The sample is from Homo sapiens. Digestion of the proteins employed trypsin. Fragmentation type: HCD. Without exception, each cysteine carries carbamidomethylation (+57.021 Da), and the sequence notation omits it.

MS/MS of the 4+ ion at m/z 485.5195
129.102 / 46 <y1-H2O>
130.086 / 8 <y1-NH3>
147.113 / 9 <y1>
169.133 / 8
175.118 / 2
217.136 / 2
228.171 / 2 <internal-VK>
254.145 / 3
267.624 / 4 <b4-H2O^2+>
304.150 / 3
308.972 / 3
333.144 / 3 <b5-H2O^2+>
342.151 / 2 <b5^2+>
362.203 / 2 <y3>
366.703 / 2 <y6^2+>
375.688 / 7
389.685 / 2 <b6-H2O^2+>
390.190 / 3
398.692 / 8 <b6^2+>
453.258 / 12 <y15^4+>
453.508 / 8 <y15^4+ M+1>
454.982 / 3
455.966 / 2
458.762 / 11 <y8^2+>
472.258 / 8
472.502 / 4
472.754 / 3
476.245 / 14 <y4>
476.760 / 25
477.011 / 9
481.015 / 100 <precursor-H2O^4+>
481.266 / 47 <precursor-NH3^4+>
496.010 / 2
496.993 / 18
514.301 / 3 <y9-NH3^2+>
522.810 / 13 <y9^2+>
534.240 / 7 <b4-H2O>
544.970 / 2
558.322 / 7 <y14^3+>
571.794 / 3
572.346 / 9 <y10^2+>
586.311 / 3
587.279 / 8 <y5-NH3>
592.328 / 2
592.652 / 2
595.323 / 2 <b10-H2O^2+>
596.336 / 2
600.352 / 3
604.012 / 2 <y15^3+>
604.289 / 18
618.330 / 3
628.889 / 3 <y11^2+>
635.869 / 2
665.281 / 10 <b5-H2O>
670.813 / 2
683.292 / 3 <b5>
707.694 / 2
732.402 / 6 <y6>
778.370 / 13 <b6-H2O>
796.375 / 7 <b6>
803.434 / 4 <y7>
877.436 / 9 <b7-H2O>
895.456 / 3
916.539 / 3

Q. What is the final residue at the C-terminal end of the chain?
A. Lysine, written K.

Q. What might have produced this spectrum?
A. EHREMLVKLAKQNTNK
Confidence: 0.99
Competing matches: -